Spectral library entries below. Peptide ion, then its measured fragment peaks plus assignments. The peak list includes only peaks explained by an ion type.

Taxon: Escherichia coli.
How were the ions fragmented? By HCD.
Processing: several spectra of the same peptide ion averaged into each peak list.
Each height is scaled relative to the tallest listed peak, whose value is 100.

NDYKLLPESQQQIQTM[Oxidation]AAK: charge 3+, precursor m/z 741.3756
peak 101.071 / 29 <imm(Q)>
peak 129.102 / 47 <y1-H2O>
peak 130.086 / 21 <y1-NH3>
peak 136.076 / 100 <imm(Y)>
peak 147.113 / 30 <y1>
peak 230.078 / 28 <b2>
peak 393.140 / 22 <b3>
peak 442.196 / 19 <int PESQ>
peak 537.268 / 33 <y5>
peak 634.324 / 54 <b5>
peak 635.317 / 23 <b5 isotope>
peak 665.329 / 53 <y6>
peak 735.372 / 39 <precursor-H2O^3>
peak 747.404 / 81 <b6>
peak 778.412 / 51 <y7>
peak 906.464 / 39 <y8>
peak 1034.521 / 24 <y9>
Conf.: high, 99%